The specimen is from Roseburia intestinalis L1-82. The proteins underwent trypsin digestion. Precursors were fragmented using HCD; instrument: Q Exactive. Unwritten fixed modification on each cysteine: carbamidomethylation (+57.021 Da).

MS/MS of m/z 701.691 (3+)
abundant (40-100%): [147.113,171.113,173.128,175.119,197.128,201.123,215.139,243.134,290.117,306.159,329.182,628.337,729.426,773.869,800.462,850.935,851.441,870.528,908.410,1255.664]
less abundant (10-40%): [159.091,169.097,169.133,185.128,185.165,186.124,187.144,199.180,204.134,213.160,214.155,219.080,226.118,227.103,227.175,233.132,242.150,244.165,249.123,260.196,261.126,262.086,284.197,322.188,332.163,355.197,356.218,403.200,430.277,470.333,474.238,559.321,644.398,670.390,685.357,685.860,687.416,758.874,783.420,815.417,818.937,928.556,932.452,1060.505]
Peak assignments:
175.119 → y1
430.277 → y4
559.321 → y5
729.426 → y7
800.462 → y8
928.556 → y9
1255.664 → y12
628.337 → y12 2+
685.357 → y13 2+
758.874 → y14 2+
815.417 → y15 2+
850.935 → y16 2+
290.117 → b3
403.200 → b4
474.238 → b5
783.420 → y15-CH4SO 2+
818.937 → y16-CH4SO 2+
226.118 → b3-CH4SO
242.150 → AGL internal
332.163 → AM[Oxidation]L internal
685.860 → y13 2+ M+1
851.441 → y16 2+ M+1
Sequence: AAM[Oxidation]LAIM[Oxidation]NPDDKAGLEAALR (high, 99%)
PTMs: oxidation on M3 and oxidation on M7 | Elemental formula: C88H151N25O30S2 | Theoretical neutral mass: 2102.0500 Da | Share of listed intensity explained: 35% | Cleavages seen: 12 of 19 | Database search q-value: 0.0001 | Protein match: Electron transfer flavoprotein small subunit (carD, C7G574) | Location: 28-47 | Neutral mass: 2102.051 Da